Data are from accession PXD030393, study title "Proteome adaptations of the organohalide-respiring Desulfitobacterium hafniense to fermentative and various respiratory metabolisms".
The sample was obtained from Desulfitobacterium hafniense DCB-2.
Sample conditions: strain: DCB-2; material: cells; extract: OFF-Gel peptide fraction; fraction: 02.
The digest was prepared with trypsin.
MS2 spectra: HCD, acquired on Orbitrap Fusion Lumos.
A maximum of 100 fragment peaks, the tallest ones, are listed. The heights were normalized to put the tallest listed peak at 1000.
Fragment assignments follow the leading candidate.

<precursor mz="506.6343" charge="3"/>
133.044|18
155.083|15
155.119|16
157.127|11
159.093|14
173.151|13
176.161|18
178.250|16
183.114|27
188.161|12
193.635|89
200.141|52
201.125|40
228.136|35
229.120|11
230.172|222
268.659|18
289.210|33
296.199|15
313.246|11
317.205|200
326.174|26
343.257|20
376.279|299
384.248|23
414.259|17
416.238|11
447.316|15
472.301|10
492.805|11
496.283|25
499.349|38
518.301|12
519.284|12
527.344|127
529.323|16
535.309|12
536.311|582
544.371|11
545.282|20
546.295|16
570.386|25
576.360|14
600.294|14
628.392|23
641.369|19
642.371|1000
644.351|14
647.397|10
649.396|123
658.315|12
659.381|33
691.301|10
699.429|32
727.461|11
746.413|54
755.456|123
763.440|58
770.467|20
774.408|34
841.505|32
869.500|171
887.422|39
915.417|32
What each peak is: 376.279 [y1 +K[+229.1629]]; 536.311 [y2 +C[+57.0215]]; 268.659 [y2^2]; 649.396 [y3 +I]; 763.440 [y4 +N]; 496.283 [y6^2 +DI]; 317.205 [b1 +[+229.1629]-S]; 414.259 [b2 +P]; 527.344 [b3 +L]; 642.371 [b4 +D]; 755.456 [b5 +I]; 869.500 [b6 +N]; 518.301 [y2-H2O]; 519.284 [y2-NH3]; 746.413 [y4-NH3]; 289.210 [a1]; 499.349 [a3]; 727.461 [a5]; 841.505 [a6]; 200.141 [internal-IN-CO]; 201.125 [internal-LD-CO]; 228.136 [internal-IN]; 229.120 [internal-LD]; 326.174 [internal-PLD]; 133.044 [immonium C(cam)]; 230.172 [cleaved tag]
Candidate: [+229.1629]-SPLDINIC[+57.0215]K[+229.1629]
Reliability: very strong
Chemical formula: C61[13C]8H118N14[15N]2O19S; Calculated mass: 1516.8689 Da; Cleavages seen: 8 of 8; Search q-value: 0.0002; Species: Desulfitobacterium hafniense